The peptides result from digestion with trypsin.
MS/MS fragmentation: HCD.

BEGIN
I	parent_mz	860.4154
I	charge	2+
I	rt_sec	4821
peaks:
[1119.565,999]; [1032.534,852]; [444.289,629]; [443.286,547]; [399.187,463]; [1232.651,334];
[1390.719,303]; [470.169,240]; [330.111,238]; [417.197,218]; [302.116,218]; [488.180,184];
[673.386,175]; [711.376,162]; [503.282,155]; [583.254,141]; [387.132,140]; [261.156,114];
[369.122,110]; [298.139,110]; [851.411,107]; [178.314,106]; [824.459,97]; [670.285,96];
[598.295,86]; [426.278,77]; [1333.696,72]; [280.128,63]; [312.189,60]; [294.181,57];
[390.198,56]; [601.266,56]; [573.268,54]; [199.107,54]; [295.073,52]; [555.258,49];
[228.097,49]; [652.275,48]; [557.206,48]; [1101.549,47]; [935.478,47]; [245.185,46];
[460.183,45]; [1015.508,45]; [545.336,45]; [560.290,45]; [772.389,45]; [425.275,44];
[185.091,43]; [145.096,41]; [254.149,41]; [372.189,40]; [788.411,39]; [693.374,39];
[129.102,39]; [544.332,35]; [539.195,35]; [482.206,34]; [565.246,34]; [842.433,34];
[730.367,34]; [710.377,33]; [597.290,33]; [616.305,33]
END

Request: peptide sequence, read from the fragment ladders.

Taking the precursor at m/z 860.4154 with its charge of 2+, we get a neutral mass of 1718.816 Da.

The y ions, taken from the C-terminus, build up from water plus a proton (19.018):
y2 261.156: +242.138 = tentatively E + L/I, or K + N, order unknown
y3 390.198: +129.042 = E
y4 503.282: +113.084 = L/I
y6 673.386: +170.104 = tentatively A + V, or G + L/I, order unknown
y7 788.411: +115.025 = D
y8 935.478: +147.067 = F
y9 1032.534: +97.056 = P
y10 1119.565: +87.031 = S
y11 1232.651: +113.086 = L/I
y12 1333.696: +101.045 = T
y13 1390.719: +57.023 = G
End of the y ladder to MH+: 329.10 = tentatively C(+125.05) + T, order unknown

In the b series, reading runs from the N-terminus and begins at a proton (1.007):
b2 330.111: +329.104 = tentatively C(+125.05) + T, order unknown
b3 387.132: +57.021 = G
b4 488.180: +101.048 = T
b5 601.266: +113.086 = L/I

Putting the steps together: (329.104 Da)GTLSPFD(170.104 Da)LE(242.138 Da). This is not a full sequence. L = Leu or Ile.

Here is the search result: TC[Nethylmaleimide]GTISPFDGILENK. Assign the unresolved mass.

TC[Nethylmaleimide] accounts for the 329.104 gap (calc. 329.105).
GI accounts for the 170.104 gap (calc. 170.106).
NK accounts for the 242.138 gap (calc. 242.138).
Total: 1718.819 Da calculated, 1718.816 Da from the precursor.

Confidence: confident
Assignments: [(261.156, "y2"), (390.198, "y3"), (503.282, "y4"), (673.386, "y6"), (788.411, "y7"), (935.478, "y8"), (1032.534, "y9"), (1119.565, "y10"), (560.290, "y10++"), (1232.651, "y11"), (1333.696, "y12"), (1390.719, "y13"), (330.111, "b2"), (387.132, "b3"), (488.180, "b4"), (601.266, "b5"), (129.102, "y1-H2O"), (372.189, "y3-H2O"), (1015.508, "y9-NH3"), (1101.549, "y10-H2O"), (369.122, "b3-H2O"), (470.169, "b4-H2O"), (583.254, "b5-H2O"), (670.285, "b6-H2O"), (302.116, "a2"), (460.183, "a4"), (573.268, "a5"), (851.411, "precursor-H2O++"), (185.091, "internal-SP")]